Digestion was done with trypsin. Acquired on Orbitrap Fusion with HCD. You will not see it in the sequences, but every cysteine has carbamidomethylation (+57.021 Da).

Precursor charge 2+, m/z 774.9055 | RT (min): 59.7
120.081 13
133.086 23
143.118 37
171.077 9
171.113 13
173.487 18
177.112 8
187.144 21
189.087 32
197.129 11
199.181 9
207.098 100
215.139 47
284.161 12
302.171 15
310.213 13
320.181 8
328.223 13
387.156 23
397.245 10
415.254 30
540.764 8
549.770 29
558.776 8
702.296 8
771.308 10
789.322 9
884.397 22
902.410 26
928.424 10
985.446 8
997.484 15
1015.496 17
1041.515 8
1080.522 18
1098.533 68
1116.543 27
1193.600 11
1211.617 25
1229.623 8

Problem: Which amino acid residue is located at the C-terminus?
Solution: That is serine (S).

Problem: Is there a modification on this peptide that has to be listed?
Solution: No.

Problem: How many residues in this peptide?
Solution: 15 amino acid residues.

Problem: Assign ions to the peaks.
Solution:
143.118,a2
171.113,b2
187.144,internal-LT-CO
189.087,y2-H2O
197.129,internal-LT-H2O
207.098,y2
215.139,internal-LT
302.171,y3-H2O
310.213,internal-ILT-H2O
320.181,y3
328.223,internal-ILT
415.254,y4-H2O
702.296,b7
789.322,b8
884.397,b9-H2O
902.410,b9
997.484,b10-H2O
1015.496,b10
1098.533,b11-H2O
1116.543,b11
1211.617,b12-H2O
1229.623,b12

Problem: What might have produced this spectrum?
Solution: GLGTDEESILTLLTS - 0.99

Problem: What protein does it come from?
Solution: Annexin A5 (ANXA5, P08758), residues 30 to 44.